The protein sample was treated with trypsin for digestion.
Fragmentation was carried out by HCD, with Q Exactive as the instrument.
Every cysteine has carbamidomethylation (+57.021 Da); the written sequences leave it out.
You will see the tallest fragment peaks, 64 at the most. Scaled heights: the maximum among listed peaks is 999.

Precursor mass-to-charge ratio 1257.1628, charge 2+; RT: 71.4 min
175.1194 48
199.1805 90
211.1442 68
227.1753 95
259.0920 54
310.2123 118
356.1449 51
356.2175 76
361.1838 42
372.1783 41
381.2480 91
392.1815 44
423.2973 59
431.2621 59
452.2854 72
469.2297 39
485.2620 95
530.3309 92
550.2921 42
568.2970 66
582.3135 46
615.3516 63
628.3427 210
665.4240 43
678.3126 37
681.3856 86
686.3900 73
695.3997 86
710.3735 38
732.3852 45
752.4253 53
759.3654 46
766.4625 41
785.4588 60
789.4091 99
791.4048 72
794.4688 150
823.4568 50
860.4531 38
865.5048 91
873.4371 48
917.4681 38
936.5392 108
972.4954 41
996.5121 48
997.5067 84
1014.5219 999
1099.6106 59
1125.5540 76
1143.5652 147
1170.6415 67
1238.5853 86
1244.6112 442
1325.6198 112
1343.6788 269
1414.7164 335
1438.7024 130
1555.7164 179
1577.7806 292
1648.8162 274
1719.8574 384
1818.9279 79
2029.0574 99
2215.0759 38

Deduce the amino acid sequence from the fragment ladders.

Precursor m/z 1257.1628 at 2+ works out to 2512.311 Da neutral mass.

y-ion series, C-terminus onward, starting at 19.018 (water plus a proton):
y(n) 431.2621: +412.2443 = a stretch of undetermined residues
y(n) 530.3309: +99.0688 = V
y(n) 732.3852: +202.0543 = perhaps D + S (order unknown)
y(n) 789.4091: +57.0239 = G
y(n) 860.4531: +71.0440 = A
y(n) 917.4681: +57.0150 = G
y(n) 1014.5219: +97.0538 = P
y(n) 1143.5652: +129.0433 = E
y(n) 1244.6112: +101.0460 = T
y(n) 1343.6788: +99.0676 = V
y(n) 1414.7164: +71.0376 = A
y(n) 1577.7806: +163.0642 = Y
y(n) 1648.8162: +71.0356 = A
y(n) 1719.8574: +71.0412 = A
y(n) 1818.9279: +99.0705 = V
y(n) 2029.0574: +210.1295 = perhaps L/I + P (order unknown)
The whole peptide (MH+) lies 484.26 above the last y ion, matching a stretch of undetermined residues

b ions, from the N-terminus, starting at a proton (1.007):
b2 227.1753: +226.1680 = maybe L/I + L/I
b3 356.2175: +129.0422 = E
b4 485.2620: +129.0445 = E
b5 582.3135: +97.0515 = P
b6 695.3997: +113.0862 = L/I
b7 794.4688: +99.0691 = V
b8 865.5048: +71.0360 = A
b9 936.5392: +71.0344 = A
b10 1099.6106: +163.0714 = Y
b11 1170.6415: +71.0309 = A

Result: {226.1680}EEPLVAAYAVTEPGAG{202.0543}V{412.2443}, incomplete where a mass is shown. Each L may be isoleucine.

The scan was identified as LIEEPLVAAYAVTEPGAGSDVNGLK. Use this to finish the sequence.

Gap 226.1680 -> LI (226.168)
Gap 202.0543 -> SD (202.059)
Gap 412.2443 -> NGLK (412.243)
Whole peptide: calculated 2512.306 Da, measured 2512.311.

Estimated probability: 99%
Peaks accounted for: a2 (199.1805); internal PL (211.1442); b2 (227.1753); internal EE (259.0920); internal PLV (310.2123); internal EEP (356.1449); b3 (356.2175); internal IEE (372.1783); internal PLVA (381.2480); y4 (431.2621); internal PLVAA (452.2854); internal IEEP (469.2297); b4 (485.2620); y5 (530.3309); b5 (582.3135); internal PLVAAY (615.3516); b6 (695.3997); y7 (732.3852); y8 (789.4091); b7 (794.4688); y9 (860.4531); b8 (865.5048); y10 (917.4681); b9 (936.5392); y11-H2O (996.5121); y11 (1014.5219); b10 (1099.6106); y12-H2O (1125.5540); y12 (1143.5652); b11 (1170.6415); y13 (1244.6112); y14 (1343.6788); y15 (1414.7164); y16 (1577.7806); y17 (1648.8162); y18 (1719.8574); y19 (1818.9279); y21 (2029.0574)